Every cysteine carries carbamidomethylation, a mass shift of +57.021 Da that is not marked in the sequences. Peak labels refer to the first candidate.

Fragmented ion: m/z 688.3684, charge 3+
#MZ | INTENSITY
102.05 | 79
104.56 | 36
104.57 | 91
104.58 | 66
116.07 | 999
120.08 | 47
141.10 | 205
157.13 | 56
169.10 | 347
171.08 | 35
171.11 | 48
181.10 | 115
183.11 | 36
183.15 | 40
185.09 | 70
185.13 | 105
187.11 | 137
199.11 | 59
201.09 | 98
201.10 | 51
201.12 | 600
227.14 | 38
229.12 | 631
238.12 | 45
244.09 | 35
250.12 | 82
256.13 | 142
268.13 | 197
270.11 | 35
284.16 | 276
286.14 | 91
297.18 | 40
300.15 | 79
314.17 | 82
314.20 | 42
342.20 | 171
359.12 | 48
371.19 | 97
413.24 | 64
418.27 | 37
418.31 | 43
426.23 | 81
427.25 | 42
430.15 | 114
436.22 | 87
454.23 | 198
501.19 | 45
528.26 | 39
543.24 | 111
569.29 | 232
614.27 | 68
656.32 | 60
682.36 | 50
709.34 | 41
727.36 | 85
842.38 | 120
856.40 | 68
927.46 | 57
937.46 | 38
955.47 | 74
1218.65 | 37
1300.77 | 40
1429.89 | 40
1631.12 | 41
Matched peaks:
116.07: y1
187.11: y2
284.16: y3
371.19: y4
569.29: y6
229.12: b2
342.20: b3
413.24: b4
528.26: b5
656.32: b7
842.38: b9
955.47: b10
169.10: y2-H2O
454.23: y5-H2O
937.46: b10-H2O
201.12: a2
314.20: a3
157.13: int LA-CO
171.11: int PT-CO
181.10: int PT-H2O
185.09: int SP
185.13: int LA
199.11: int PT
201.09: int AE
238.12: int SPA-H2O
244.09: int ADG
256.13: int SPA
268.13: int PTS-H2O
286.14: int PTS
300.15: int LAD
314.17: int LAE
359.12: int DGAD
102.05: immonium E
Likeliest peptide: DLLADGADAILAELLPTSPAP
Estimated confidence: 0.95
Modified residues: none
Elemental formula: C92H151N21O32
Error: -0.0 ppm
Backbone bonds with an ion: 12 of 20
Protein match: Porphobilinogen deaminase (hemC, Q7WKM1)
Species: Bordetella bronchiseptica
Neutral mass: 2062.083 Da
Order taken from the database: D1-L2, G6-A7, D8-A9, L11-L15, P16-T17

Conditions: The sample was sourced from Bordetella bronchiseptica. Conditions of this sample: material: cells; medium: Stainer-Scholte medium. The peptides result from digestion with trypsin. The data come from Q Exactive.